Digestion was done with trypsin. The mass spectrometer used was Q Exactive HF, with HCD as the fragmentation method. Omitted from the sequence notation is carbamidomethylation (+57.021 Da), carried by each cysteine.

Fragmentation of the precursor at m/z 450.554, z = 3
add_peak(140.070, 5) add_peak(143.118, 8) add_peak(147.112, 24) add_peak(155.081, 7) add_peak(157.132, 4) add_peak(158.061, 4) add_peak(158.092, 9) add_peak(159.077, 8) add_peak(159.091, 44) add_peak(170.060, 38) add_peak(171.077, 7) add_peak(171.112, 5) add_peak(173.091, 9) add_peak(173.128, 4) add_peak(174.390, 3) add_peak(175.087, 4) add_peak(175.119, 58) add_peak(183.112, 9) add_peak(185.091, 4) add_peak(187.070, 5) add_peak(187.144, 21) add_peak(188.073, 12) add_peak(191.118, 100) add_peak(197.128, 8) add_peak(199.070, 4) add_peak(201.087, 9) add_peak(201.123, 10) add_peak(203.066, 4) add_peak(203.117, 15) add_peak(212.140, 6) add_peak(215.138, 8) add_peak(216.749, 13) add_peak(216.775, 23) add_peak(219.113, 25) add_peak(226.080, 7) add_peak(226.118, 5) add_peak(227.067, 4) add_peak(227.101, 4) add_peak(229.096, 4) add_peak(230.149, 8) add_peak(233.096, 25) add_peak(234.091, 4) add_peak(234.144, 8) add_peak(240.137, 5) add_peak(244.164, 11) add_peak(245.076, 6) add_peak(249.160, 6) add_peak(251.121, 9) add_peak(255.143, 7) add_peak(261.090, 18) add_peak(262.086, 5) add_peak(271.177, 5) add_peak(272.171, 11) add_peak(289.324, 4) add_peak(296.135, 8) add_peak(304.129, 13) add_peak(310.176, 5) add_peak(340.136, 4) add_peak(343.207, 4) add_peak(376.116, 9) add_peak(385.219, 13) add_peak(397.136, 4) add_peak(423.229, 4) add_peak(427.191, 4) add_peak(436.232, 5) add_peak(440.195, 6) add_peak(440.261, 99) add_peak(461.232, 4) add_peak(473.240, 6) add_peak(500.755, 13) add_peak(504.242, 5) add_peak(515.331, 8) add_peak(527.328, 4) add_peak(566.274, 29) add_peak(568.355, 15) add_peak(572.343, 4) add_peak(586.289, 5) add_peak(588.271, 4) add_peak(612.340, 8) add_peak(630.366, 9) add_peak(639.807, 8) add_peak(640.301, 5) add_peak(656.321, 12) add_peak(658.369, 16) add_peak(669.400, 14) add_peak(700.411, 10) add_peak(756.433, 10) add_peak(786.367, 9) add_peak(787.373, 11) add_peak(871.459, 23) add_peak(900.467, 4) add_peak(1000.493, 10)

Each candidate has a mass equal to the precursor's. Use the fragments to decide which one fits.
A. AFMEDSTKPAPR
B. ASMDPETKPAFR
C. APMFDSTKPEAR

Answer A: AFMEDSTKPAPR.

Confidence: 0.99
Fragment ions: 158.092 y1-NH3 | 175.119 y1 | 191.118 a2 | 203.066 int. DS | 212.140 int. TK-H2O | 219.113 b2 | 227.067 int. ED-H2O | 230.149 int. TK | 233.096 int. ME-CO | 245.076 int. ED | 255.143 y2-NH3 | 261.090 int. ME | 272.171 y2 | 343.207 y3 | 376.116 int. MED | 423.229 y4-NH3 | 436.232 y8(2+) | 440.261 y4 | 500.755 y9(2+) | 566.274 y10(2+) | 568.355 y5 | 588.271 b11(2+) | 639.807 y11(2+) | 669.400 y6 | 756.433 y7 | 871.459 y8 | 1000.493 y9